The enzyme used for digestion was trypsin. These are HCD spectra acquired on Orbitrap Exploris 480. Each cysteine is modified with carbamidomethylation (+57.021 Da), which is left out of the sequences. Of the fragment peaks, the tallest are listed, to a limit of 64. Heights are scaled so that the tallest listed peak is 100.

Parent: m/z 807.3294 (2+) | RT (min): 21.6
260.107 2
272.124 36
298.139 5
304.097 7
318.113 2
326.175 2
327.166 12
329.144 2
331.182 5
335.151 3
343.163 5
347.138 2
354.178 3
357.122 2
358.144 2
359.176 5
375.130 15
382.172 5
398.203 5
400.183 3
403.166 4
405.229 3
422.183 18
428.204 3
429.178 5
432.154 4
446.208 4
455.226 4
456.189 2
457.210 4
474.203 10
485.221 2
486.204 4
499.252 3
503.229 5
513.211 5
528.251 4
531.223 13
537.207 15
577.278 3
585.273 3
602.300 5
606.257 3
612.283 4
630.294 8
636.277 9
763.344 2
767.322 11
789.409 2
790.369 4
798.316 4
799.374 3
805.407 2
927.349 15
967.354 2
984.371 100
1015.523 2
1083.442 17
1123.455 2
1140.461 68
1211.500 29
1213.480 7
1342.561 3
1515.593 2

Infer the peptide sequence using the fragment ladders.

Since the precursor at m/z 807.3294 has charge 2+, its neutral mass is 1612.644 Da.

y ladder, read from the C-terminal end, beginning with water plus a proton (19.018):
y2 335.151: +316.133 = a gap (could be C(+57.02) + R, in either order)
y3 422.183: +87.032 = S
y4 537.207: +115.024 = D
y5 636.277: +99.070 = V
y6 767.322: +131.045 = M
y7 927.349: +160.027 = C(+57.02)
y8 984.371: +57.022 = G
y9 1083.442: +99.071 = V
y10 1140.461: +57.019 = G
y11 1211.500: +71.039 = A
Last y -> MH+ (whole peptide): 402.15 = an unresolved gap

From the N-terminus, the b series, with one proton (1.007) as its origin:
b ion 272.124: +271.117 = a gap (could be D + R, in either order)
b ion 403.166: +131.042 = M
b ion 474.203: +71.037 = A
b ion 531.223: +57.020 = G
b ion 630.294: +99.071 = V

Reading, N- to C-terminus: [gap 271.117]MAGVGCMVDS[gap 316.133] (unresolved stretches are given as masses).

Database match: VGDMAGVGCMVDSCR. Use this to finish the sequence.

271.117: VGD, 271.117 by calculation
316.133: C[+57.0215]R, 316.132 by calculation
Peptide mass: 1612.647 Da (calculated).

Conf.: high
Fragment assignments: 984.37 (y8); 1140.46 (y10); 272.12 (b3); 1211.50 (y11); 422.18 (y3); 1083.44 (y9); 537.21 (y4); 927.35 (y7); 531.22 (b6); 767.32 (y6); 474.20 (b5); 636.28 (y5); 630.29 (b7); 304.10 (internal GDM); 503.23 (a6); 359.18 (internal MAGV); 513.21 (b6-H2O); 602.30 (a7); 446.21 (a5); 403.17 (b4); 612.28 (b7-H2O); 335.15 (y2); 606.26 (y11 2+); 260.11 (internal MAG); 318.11 (internal DMA); 967.35 (y8-NH3); 456.19 (b5-H2O)